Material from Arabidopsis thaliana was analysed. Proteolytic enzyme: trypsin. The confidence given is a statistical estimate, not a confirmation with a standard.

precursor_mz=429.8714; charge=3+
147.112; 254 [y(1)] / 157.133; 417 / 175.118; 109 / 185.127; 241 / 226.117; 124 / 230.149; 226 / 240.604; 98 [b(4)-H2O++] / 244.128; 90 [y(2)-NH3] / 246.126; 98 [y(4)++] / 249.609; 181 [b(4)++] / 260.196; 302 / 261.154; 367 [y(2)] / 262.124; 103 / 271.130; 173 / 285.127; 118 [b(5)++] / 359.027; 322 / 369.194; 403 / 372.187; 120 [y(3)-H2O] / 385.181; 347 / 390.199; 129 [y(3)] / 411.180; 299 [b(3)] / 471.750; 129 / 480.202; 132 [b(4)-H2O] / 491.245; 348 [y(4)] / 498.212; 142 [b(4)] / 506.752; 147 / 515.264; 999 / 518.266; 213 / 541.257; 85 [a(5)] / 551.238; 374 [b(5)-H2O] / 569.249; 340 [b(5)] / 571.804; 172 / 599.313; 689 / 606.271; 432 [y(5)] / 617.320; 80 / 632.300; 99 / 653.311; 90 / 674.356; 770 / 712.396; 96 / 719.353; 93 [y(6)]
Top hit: (carb)-MVHSALDTENK
Posterior probability: 90%
Elemental formula: C52H86N16O20S
Calculated monoisotopic mass: 1286.5925 Da
Precursor mass error: -0.1 ppm
Backbone bonds with an ion: 8 of 10
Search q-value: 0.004
Measured neutral mass: 1286.592 Da
Residues the ladder does not order: M1-H3